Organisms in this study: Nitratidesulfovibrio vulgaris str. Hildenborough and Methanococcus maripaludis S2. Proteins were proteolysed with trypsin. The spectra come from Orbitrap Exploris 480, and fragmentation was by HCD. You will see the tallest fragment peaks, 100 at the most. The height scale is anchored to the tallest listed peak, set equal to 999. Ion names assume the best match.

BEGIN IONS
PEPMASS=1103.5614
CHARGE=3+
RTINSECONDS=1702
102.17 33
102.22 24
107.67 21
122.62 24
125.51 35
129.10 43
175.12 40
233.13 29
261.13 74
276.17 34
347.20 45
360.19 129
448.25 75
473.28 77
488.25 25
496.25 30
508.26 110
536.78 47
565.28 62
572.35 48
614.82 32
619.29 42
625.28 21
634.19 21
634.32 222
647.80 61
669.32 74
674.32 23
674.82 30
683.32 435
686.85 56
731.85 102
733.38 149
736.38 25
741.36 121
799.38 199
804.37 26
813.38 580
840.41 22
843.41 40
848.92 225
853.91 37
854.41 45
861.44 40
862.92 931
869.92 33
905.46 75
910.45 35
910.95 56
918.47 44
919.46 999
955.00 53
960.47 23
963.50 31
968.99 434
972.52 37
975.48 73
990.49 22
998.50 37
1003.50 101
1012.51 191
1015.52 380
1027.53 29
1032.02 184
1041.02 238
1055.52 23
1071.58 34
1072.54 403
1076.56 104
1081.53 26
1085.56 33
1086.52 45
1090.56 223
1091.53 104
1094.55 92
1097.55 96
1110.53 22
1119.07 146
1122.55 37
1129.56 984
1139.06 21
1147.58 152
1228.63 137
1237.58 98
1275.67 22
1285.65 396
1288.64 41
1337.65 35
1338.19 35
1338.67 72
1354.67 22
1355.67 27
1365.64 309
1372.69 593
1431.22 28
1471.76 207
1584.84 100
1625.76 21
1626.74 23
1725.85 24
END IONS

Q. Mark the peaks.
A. a2 = 129.10 | y1 = 175.12 | internal PY-CO = 233.13 | internal PY = 261.13 | y2 = 276.17 | y3 = 347.20 | internal PYV = 360.19 | y4 = 448.25 | internal PYVL = 473.28 | b9^2 = 488.25 | y10^2 = 508.26 | y11^2 = 536.78 | y12^2 = 565.28 | internal PYVLV = 572.35 | y13^2 = 614.82 | b11^2 = 619.29 | internal PHFDGA = 625.28 | y6 = 634.32 | b12^2 = 647.80 | b13-H2O^2 = 674.32 | b13-NH3^2 = 674.82 | b13^2 = 683.32 | y15^2 = 686.85 | b14^2 = 731.85 | y7 = 733.38 | y16^2 = 736.38 | b7 = 741.36 | b15-H2O^2 = 804.37 | b15^2 = 813.38 | b16-H2O^2 = 853.91 | b16-NH3^2 = 854.41 | y8 = 861.44 | b16^2 = 862.92 | b17-H2O^2 = 910.45 | b17-NH3^2 = 910.95 | y9 = 918.47 | b17^2 = 919.46 | b18-NH3^2 = 960.47 | y20-H2O^2 = 963.50 | b18^2 = 968.99 | y20^2 = 972.52 | b9 = 975.48 | y10-NH3 = 998.50 | b19-H2O^2 = 1003.50 | b19^2 = 1012.51 | y10 = 1015.52 | b20-H2O^2 = 1032.02 | b20^2 = 1041.02 | y11-NH3 = 1055.52 | y11 = 1072.54 | y23-NH3^2 = 1085.56 | b21^2 = 1090.56 | a10 = 1094.55 | precursor-H2O^3 = 1097.55 | b22^2 = 1119.07 | b10 = 1122.55 | y12 = 1129.56 | b23-NH3^2 = 1139.06 | b23^2 = 1147.58 | y13 = 1228.63 | b11 = 1237.58 | y14 = 1285.65 | b26^2 = 1288.64 | b27^2 = 1338.19 | y15-H2O = 1354.67 | y15-NH3 = 1355.67 | b13 = 1365.64 | y15 = 1372.69 | b29^2 = 1431.22 | y16 = 1471.76 | y17 = 1584.84 | b15 = 1625.76

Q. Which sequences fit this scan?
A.
  VGGNEQRPHFDGAPYVLVSGVGGPGQVGETATR | 0.99

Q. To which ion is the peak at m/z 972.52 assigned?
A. Assignment for m/z 972.52: y20^2, i.e. the last 20 residues (PYVLVSGVGGPGQVGETATR), charge 2+.